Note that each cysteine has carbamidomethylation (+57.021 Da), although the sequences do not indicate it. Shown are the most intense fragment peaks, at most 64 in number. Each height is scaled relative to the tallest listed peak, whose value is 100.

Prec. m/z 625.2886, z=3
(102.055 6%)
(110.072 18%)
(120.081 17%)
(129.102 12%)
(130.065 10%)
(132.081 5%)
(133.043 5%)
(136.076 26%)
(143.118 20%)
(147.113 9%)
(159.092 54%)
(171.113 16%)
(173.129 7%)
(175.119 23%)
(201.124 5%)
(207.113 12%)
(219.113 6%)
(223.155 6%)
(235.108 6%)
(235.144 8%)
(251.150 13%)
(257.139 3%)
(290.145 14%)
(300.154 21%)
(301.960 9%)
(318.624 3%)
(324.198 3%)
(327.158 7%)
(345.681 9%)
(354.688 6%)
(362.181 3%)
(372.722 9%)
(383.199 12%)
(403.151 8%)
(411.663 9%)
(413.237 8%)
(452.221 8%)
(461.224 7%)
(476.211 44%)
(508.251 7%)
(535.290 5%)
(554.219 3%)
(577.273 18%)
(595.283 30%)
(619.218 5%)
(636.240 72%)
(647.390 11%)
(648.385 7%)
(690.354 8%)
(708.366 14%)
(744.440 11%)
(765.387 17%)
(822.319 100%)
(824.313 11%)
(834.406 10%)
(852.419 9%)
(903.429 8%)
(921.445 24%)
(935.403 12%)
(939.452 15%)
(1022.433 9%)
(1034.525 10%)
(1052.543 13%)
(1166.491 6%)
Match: HLEAGSLGSSLWCGEDR (0.99)
Modified residues: only the fixed ones
Formula: C78H120N24O28S
Explained intensity: 74%
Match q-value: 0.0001
Order taken from the database: H1-L2, E3-G5, G14-E15
Matched peaks: 822.319 is y6 | 636.240 is y5 | 159.092 is Imm-W | 476.211 is y4 | 595.283 is b6 | 921.445 is b10-H2O | 175.119 is y1 | 143.118 is int. LG-CO | 110.072 is Imm-H | 577.273 is b6-H2O | 765.387 is b8 | 171.113 is int. LG | 939.452 is b10 | 290.145 is y2 | 708.366 is b7 | 251.150 is b2 | 1052.543 is b11 | 935.403 is y7 | 383.199 is b8++ | 1034.525 is b11-H2O | 834.406 is b9-H2O | 411.663 is y6++ | 345.681 is b7-H2O++ | 1022.433 is y8 | 852.419 is b9 | 403.151 is y6-NH3++ | 690.354 is b7-H2O | 461.224 is b10-H2O++ | 508.251 is b5 | 173.129 is int. SL-CO | 354.688 is b7++ | 102.055 is Imm-E | 223.155 is a2 | 1166.491 is y10 | 201.124 is int. SL | 133.043 is Imm-C(cam) | 619.218 is y5-NH3 | 318.624 is y5++ | 362.181 is b3-H2O

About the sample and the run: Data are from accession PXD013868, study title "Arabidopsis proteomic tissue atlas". Source organism: Arabidopsis thaliana. Tissues homogenized, trypsin digested; full proteome fractionated by hydrophilic strong anion exchange (24 fractions), phosphopeptides IMAC-enriched and basic RP fractionated; native SEC (Superose 6, 80 fractions); DDA on Q Exactive HF. Conditions of this sample: strain: Columbia-0; genotype: wild type. The proteins were cleaved with trypsin. Peptides were fragmented with HCD and the spectra were recorded on Q Exactive HF.